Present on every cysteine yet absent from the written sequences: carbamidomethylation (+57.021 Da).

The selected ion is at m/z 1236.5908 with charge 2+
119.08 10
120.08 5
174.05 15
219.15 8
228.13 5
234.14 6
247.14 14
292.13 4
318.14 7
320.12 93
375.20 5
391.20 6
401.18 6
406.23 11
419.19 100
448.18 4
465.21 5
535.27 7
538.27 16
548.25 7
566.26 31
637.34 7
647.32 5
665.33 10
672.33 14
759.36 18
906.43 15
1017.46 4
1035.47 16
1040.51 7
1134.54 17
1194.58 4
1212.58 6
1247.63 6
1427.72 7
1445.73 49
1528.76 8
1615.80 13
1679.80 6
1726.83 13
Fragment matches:
m/z 234.14: y2 +SK
m/z 406.23: y4 +TA
m/z 535.27: y5 +E
m/z 672.33: y6 +H
m/z 759.36: y7 +S
m/z 906.43: y8 +F
m/z 1035.47: y9 +E
m/z 1134.54: y10 +V
m/z 1247.63: y11 +I
m/z 1445.73: y13 +PT
m/z 1679.80: y15 +SM[Oxidation]
m/z 320.12: b2 +TW[Dioxidation]
m/z 419.19: b3 +V
m/z 566.26: b4 +F
m/z 665.33: b5 +V
m/z 1017.46: y9-H2O
m/z 1427.72: y13-H2O
m/z 1528.76: y14-CH4SO
m/z 1615.80: y15-CH4SO
m/z 401.18: b3-H2O
m/z 548.25: b4-H2O
m/z 647.32: b5-H2O
m/z 292.13: a2
m/z 391.20: a3
m/z 538.27: a4
m/z 637.34: a5
m/z 219.15: int. VF-CO
m/z 228.13: int. VQ
m/z 247.14: int. VF
m/z 318.14: int. W[Dioxidation]V
m/z 375.20: int. FVQ
m/z 465.21: int. W[Dioxidation]VF
m/z 120.08: F immonium
Call: TW[Dioxidation]VFVQSM[Oxidation]PTIVEFSHETASK (confidence 0.90)
Elemental formula: C111H166N26O36S
Theoretical neutral mass: 2471.1679 Da
Error: -0.3 ppm
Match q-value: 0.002
Measured neutral mass: 2471.167 Da
Residues whose order the peaks leave open: T1-W2, S7-M8, P9-T10, T18-A19, S20-K21

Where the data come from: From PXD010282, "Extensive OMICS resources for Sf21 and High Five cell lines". Organisms in this study: Spodoptera frugiperda and Trichoplusia ni. The sample: strain: Sf21; material: cells; extract: tryptic peptides, high pH reversed-phase prefractionated; method: MaxQuant Andromeda peak list, HCD FTMS. Proteolysis was carried out with trypsin. Where isotope peaks gave a fragment's charge, it was converted to its singly charged m/z.